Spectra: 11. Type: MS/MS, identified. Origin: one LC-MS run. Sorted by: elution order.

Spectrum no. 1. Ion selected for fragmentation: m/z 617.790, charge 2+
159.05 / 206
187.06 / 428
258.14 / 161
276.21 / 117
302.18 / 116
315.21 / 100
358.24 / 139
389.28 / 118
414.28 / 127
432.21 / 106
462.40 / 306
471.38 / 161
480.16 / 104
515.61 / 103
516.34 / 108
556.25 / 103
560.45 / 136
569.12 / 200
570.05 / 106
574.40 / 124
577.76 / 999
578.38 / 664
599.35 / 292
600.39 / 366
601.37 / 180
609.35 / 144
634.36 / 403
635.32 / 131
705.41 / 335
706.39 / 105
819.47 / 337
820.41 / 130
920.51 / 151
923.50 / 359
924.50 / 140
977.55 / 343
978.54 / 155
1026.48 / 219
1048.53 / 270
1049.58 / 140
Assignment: GEAGTNAGGMLEK (very high)
Molecular formula: C49H83N15O20S
Cleavages seen: 8 of 12
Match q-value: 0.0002
Observed mass: 1233.565 Da
Peak labels:
m/z 276.21: y2
m/z 389.28: y3
m/z 634.36: y6
m/z 705.41: y7
m/z 819.47: y8
m/z 920.51: y9
m/z 977.55: y10
m/z 1048.53: y11
m/z 187.06: b2
m/z 258.14: b3
m/z 315.21: b4
m/z 159.05: a2
m/z 635.32: y6 iso1
m/z 706.39: y7 iso1
m/z 820.41: y8 iso1
m/z 978.54: y10 iso1
m/z 1049.58: y11 iso1

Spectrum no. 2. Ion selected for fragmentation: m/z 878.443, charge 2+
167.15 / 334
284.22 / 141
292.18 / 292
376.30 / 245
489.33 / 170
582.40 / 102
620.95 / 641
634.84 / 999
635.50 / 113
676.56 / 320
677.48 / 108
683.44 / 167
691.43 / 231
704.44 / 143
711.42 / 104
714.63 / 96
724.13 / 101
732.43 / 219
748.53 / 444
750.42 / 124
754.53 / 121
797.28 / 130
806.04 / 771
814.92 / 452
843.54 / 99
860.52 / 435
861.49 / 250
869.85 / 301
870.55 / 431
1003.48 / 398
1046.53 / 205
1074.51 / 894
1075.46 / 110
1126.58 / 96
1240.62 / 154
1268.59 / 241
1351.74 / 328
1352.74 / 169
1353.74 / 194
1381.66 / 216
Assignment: AYGLPKETEEEKAYK (high)
Molecular formula: C79H122N18O27
Cleavages seen: 4 of 14
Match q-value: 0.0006
Observed mass: 1754.871 Da
Peak labels:
m/z 1126.58: y9
m/z 1351.74: y11
m/z 676.56: y11(2+)
m/z 292.18: b3
m/z 860.52: b8
m/z 750.42: y6-NH3
m/z 724.13: b13(2+) or y12-H2O(2+)
m/z 869.85: precursor-H2O(2+)
m/z 861.49: b8 iso1
m/z 1352.74: y11 iso1

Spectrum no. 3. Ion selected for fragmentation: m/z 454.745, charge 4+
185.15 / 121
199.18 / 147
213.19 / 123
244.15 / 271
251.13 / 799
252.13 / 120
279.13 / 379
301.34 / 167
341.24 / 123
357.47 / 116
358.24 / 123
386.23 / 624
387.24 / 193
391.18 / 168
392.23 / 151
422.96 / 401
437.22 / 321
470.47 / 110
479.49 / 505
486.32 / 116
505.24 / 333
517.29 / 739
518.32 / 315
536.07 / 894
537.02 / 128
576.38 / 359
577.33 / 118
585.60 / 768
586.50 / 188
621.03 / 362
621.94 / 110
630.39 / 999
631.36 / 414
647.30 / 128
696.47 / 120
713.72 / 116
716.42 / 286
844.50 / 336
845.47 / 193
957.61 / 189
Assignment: FDQNAAVLIKDDKNPK (very high)
Molecular formula: C80H130N22O26
Cleavages seen: 12 of 15
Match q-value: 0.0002
Observed mass: 1814.951 Da
Peak labels:
m/z 244.15: y2
m/z 358.24: y3
m/z 486.32: y4
m/z 301.34: y5(2+)
m/z 716.42: y6
m/z 844.50: y7
m/z 422.96: y7(2+)
m/z 957.61: y8
m/z 479.49: y8(2+)
m/z 536.07: y9(2+)
m/z 585.60: y10(2+)
m/z 621.03: y11(2+)
m/z 713.72: y13(2+)
m/z 391.18: b3
m/z 505.24: b4
m/z 576.38: b5
m/z 647.30: b6
m/z 341.24: y3-NH3
m/z 577.33: b5 iso1
m/z 845.47: y7 iso1

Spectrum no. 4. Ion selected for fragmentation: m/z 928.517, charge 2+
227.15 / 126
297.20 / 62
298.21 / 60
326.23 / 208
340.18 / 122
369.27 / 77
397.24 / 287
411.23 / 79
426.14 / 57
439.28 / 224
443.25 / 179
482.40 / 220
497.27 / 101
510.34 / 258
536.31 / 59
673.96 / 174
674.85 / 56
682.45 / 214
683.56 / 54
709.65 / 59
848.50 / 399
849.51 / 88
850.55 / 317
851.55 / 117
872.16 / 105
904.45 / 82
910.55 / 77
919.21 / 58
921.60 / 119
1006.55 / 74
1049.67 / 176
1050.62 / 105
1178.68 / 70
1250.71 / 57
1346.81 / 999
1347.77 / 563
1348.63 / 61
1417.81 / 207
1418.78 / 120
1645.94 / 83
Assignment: LPEVAPAEGAAPAPAAPAKK (very high)
Molecular formula: C84H138N22O25
Cleavages seen: 11 of 19
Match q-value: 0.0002
Observed mass: 1855.019 Da
Peak labels:
m/z 443.25: y4
m/z 682.45: y7
m/z 850.55: y9
m/z 921.60: y10
m/z 1049.67: y12
m/z 1178.68: y13
m/z 1346.81: y15
m/z 673.96: y15(2+)
m/z 1417.81: y16
m/z 709.65: y16(2+)
m/z 1645.94: y18
m/z 872.16: y19(2+)
m/z 340.18: b3
m/z 439.28: b4
m/z 510.34: b5
m/z 1006.55: b11
m/z 411.23: a4
m/z 482.40: a5
m/z 497.27: y5-NH3 or y11(2+)
m/z 683.56: y7 iso1
m/z 851.55: y9 iso1
m/z 1050.62: y12 iso1
m/z 1347.77: y15 iso1
m/z 1418.78: y16 iso1

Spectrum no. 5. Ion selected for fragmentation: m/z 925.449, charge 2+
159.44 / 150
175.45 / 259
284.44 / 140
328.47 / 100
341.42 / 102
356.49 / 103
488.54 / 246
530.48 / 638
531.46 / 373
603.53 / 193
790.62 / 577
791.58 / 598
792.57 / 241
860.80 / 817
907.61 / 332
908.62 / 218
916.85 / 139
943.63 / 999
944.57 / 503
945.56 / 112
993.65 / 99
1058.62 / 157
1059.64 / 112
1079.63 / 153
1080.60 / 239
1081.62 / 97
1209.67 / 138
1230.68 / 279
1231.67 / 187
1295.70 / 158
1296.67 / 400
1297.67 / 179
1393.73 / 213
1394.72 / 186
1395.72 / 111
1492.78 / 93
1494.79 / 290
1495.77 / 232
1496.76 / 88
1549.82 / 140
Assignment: KAGVTYGDDPQDDISIR (very high)
Molecular formula: C78H124N22O30
Cleavages seen: 8 of 16
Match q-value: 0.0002
Observed mass: 1848.883 Da
Peak labels:
m/z 175.45: y1
m/z 488.54: y4
m/z 603.53: y5
m/z 943.63: y8
m/z 1058.62: y9
m/z 1230.68: y11
m/z 1393.73: y12
m/z 1494.79: y13
m/z 356.49: b4
m/z 792.57: b8
m/z 907.61: b9
m/z 328.47: a4
m/z 916.85: precursor-H2O(2+)
m/z 908.62: b9 iso1
m/z 944.57: y8 iso1
m/z 1059.64: y9 iso1
m/z 1231.67: y11 iso1
m/z 1394.72: y12 iso1
m/z 1495.77: y13 iso1

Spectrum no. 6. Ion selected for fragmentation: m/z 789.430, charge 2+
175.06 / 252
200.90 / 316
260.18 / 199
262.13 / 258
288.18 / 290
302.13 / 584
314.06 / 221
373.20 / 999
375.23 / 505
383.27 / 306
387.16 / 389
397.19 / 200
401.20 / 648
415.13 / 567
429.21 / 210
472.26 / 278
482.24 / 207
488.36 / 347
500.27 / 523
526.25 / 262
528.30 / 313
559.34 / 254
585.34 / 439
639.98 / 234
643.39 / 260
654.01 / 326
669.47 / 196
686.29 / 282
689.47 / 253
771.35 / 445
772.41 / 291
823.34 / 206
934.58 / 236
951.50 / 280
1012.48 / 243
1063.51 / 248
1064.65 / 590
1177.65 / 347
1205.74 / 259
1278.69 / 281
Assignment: LSVTLIQHTPDPEK (very high)
Molecular formula: C70H116N18O23
Cleavages seen: 10 of 13
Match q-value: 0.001
Observed mass: 1576.845 Da
Peak labels:
m/z 373.20: y3
m/z 488.36: y4
m/z 585.34: y5
m/z 686.29: y6
m/z 823.34: y7
m/z 951.50: y8
m/z 1064.65: y9
m/z 1177.65: y10
m/z 1278.69: y11
m/z 639.98: y11(2+)
m/z 689.47: y12(2+)
m/z 200.90: b2
m/z 401.20: b4
m/z 1205.74: b11
m/z 669.47: y6-NH3
m/z 934.58: y8-NH3
m/z 383.27: b4-H2O

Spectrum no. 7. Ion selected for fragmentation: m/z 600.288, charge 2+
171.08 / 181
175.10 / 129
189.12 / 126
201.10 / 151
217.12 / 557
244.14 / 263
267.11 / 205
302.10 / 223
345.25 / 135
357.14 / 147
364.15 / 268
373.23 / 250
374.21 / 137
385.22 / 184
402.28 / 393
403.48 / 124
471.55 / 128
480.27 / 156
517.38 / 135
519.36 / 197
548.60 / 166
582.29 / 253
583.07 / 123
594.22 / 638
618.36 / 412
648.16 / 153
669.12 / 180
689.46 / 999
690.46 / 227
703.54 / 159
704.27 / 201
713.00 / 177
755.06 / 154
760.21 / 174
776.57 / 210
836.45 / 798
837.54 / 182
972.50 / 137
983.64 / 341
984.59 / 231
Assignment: SEFFATDAGVR (very high)
Molecular formula: C53H78N14O18
Cleavages seen: 7 of 10
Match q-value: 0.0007
Observed mass: 1198.561 Da
Peak labels:
m/z 175.10: y1
m/z 402.28: y4
m/z 517.38: y5
m/z 618.36: y6
m/z 689.46: y7
m/z 345.25: y7(2+)
m/z 836.45: y8
m/z 983.64: y9
m/z 217.12: b2
m/z 364.15: b3
m/z 582.29: b5
m/z 385.22: y4-NH3
m/z 189.12: a2
m/z 403.48: y4 iso1
m/z 690.46: y7 iso1
m/z 837.54: y8 iso1
m/z 984.59: y9 iso1

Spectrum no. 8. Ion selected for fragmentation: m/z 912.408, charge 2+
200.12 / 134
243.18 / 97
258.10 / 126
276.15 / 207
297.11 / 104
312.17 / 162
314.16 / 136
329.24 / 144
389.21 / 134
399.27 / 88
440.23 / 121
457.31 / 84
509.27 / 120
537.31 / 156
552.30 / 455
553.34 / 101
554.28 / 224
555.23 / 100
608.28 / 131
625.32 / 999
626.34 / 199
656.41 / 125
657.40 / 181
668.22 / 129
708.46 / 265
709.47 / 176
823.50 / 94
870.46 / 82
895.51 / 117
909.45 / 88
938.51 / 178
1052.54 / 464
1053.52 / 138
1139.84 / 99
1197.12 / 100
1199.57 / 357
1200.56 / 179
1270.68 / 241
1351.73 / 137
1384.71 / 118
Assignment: [Gln->pyro-Glu]-QEAQNAFNDDGVYLEK (very high)
Molecular formula: C79H114N20O30
Cleavages seen: 11 of 15
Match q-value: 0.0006
Observed mass: 1822.801 Da
Peak labels:
m/z 276.15: y2
m/z 389.21: y3
m/z 552.30: y4
m/z 708.46: y6
m/z 823.50: y7
m/z 938.51: y8
m/z 1052.54: y9
m/z 1199.57: y10
m/z 1270.68: y11
m/z 1384.71: y12
m/z 312.17: b3
m/z 440.23: b4
m/z 554.28: b5
m/z 625.32: b6
m/z 258.10: y2-H2O
m/z 537.31: b5-NH3
m/z 608.28: b6-NH3
m/z 553.34: y4 iso1
m/z 555.23: b5 iso1
m/z 626.34: b6 iso1
m/z 1053.52: y9 iso1
m/z 1200.56: y10 iso1

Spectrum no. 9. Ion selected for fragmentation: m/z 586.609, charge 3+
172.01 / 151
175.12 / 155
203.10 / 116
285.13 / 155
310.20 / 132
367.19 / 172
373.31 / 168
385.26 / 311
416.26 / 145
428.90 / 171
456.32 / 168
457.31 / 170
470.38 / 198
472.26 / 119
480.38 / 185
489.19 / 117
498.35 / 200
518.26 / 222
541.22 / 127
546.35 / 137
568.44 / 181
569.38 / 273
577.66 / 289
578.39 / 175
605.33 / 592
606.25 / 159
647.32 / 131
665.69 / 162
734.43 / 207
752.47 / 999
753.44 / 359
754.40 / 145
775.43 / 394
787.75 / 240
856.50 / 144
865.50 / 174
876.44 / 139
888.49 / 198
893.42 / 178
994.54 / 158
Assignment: SDTANFQEIFSQNTR (very high)
Molecular formula: C74H112N22O28
Cleavages seen: 8 of 14
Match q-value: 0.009
Observed mass: 1756.805 Da
Peak labels:
m/z 175.12: y1
m/z 518.26: y4
m/z 605.33: y5
m/z 752.47: y6
m/z 865.50: y7
m/z 994.54: y8
m/z 203.10: b2
m/z 489.19: b5
m/z 893.42: b8
m/z 734.43: y6-H2O
m/z 472.26: b5-NH3
m/z 568.44: b10-H2O(2+)
m/z 606.25: y5 iso1
m/z 753.44: y6 iso1

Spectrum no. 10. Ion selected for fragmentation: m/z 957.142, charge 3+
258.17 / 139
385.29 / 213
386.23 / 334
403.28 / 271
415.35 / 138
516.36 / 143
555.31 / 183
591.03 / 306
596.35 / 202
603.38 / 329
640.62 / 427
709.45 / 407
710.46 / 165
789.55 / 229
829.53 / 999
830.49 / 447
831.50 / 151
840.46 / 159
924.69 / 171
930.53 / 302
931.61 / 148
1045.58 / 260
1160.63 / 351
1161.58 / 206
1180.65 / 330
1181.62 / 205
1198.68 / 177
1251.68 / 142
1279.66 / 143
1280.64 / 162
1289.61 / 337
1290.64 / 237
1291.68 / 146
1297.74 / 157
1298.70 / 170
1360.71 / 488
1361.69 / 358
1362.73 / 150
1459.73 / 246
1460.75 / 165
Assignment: VADGGPVIMQETVIVAEDDTPESIQQK (very high)
Molecular formula: C122H201N31O46S
Cleavages seen: 15 of 26
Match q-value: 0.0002
Observed mass: 2868.404 Da
Peak labels:
m/z 403.28: y3
m/z 516.36: y4
m/z 603.38: y5
m/z 829.53: y7
m/z 415.35: y7(2+)
m/z 930.53: y8
m/z 1045.58: y9
m/z 1160.63: y10
m/z 1289.61: y11
m/z 1360.71: y12
m/z 1459.73: y13
m/z 596.35: b7
m/z 709.45: b8
m/z 840.46: b9
m/z 1198.68: b12
m/z 1297.74: b13
m/z 385.29: y3-H2O
m/z 386.23: y3-NH3
m/z 1180.65: b12-H2O
m/z 1279.66: b13-H2O
m/z 1280.64: b13-NH3
m/z 640.62: b13-H2O(2+)
m/z 258.17: a3 or y2-NH3
m/z 710.46: b8 iso1
m/z 830.49: y7 iso1
m/z 931.61: y8 iso1
m/z 1161.58: y10 iso1
m/z 1290.64: y11 iso1
m/z 1361.69: y12 iso1
m/z 1460.75: y13 iso1

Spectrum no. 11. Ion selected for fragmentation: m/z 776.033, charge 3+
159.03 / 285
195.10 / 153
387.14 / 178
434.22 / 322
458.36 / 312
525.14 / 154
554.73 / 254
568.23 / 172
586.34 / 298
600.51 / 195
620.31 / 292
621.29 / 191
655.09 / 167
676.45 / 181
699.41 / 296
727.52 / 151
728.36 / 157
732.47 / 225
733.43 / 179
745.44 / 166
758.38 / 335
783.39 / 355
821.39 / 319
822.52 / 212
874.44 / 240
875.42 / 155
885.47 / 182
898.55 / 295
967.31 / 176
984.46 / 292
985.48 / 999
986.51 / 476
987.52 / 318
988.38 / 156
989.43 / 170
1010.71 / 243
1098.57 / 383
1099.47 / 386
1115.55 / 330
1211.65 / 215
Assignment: DTGLNEDELQILSDYWGTTR (very high)
Molecular formula: C100H152N26O38
Cleavages seen: 10 of 19
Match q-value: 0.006
Observed mass: 2325.077 Da
Peak labels:
m/z 434.22: y4
m/z 620.31: y5
m/z 783.39: y6
m/z 898.55: y7
m/z 985.48: y8
m/z 1098.57: y9
m/z 1211.65: y10
m/z 387.14: b4
m/z 745.44: b7
m/z 874.44: b8
m/z 1115.55: b10
m/z 728.36: b7-NH3
m/z 159.03: imm(W)
m/z 875.42: b8 iso1
m/z 986.51: y8 iso1

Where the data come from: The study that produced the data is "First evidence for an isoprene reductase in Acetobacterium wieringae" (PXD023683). Experimental condition: organism: enrichment culture (Acetobacterium wieringae and Comamonas sp.); material: cells; medium: H2/bicarbonate minimal medium; treatment: no isoprene; time: 10 days. Protein digestion was performed with trypsin. Instrument used: Orbitrap Fusion Lumos. Fragmentation used: HCD. MS2 resolution: low (0.5 m/z tolerance).